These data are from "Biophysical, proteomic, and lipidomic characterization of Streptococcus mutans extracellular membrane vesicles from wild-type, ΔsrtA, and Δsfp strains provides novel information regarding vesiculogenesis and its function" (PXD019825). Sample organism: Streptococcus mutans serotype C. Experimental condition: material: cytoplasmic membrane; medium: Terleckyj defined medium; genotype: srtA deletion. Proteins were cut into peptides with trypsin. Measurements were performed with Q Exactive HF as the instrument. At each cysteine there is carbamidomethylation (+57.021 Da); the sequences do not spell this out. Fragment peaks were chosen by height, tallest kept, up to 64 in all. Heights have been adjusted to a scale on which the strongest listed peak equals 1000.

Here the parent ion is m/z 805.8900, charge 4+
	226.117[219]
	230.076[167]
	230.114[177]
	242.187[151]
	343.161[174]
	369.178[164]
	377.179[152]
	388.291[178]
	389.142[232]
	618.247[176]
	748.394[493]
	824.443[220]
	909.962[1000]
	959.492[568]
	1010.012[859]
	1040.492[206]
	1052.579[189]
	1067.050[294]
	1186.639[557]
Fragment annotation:
y3	388.291
y11	1186.639
y18(2+)	909.962
y19(2+)	959.492
y20(2+)	1010.012
b3	389.142
b5	618.247
int DN	230.076
int TQ	230.114
int LK	242.187
int DNL	343.161
Assignment: SDWTQADVDALTVGDSSTGKGGDNLNEVLKK
Posterior probability: 60%